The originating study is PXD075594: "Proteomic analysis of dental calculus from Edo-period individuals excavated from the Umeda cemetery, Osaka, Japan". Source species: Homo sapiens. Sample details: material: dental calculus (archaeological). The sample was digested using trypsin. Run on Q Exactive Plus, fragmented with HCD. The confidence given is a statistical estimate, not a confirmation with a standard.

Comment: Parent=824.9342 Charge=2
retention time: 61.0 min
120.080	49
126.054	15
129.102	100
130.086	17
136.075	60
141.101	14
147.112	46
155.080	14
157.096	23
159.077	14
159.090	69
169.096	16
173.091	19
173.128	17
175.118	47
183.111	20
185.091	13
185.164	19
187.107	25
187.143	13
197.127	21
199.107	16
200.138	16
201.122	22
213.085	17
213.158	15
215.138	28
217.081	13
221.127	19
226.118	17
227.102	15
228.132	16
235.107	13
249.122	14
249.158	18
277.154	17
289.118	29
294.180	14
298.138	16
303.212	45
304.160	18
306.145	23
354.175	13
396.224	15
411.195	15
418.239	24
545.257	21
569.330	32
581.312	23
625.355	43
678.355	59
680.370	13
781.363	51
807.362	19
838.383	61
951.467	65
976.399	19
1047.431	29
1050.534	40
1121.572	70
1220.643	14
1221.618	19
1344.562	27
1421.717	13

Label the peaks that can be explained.
147.112 [y1] | 303.212 [y2] | 418.239 [y3] | 678.355 [y5] | 838.383 [y6] | 951.467 [y7] | 1050.534 [y8] | 1121.572 [y9] | 1220.643 [y10] | 1421.717 [y13] | 157.096 [b2] | 228.132 [b3] | 130.086 [y1-NH3] | 411.195 [b6-H2O] | 680.370 [b9-H2O] | 129.102 [a2] | 200.138 [a3] | 169.096 [int SV-H2O] | 185.164 [int VL-CO] | 187.107 [int SV] | 213.158 [int VL] | 136.075 [imm Y]

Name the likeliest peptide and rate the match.
#1 GVAGGSVAVLC[Carbamidomethyl]PYN[Deamidated]RK (90%)

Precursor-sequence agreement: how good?
theoretical_mz=824.9274; error=+8.2 ppm.

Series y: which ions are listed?
y1, y2, y3, y5, y6, y7, y8, y9, y10 and y13.

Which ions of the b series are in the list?
b2 and b3.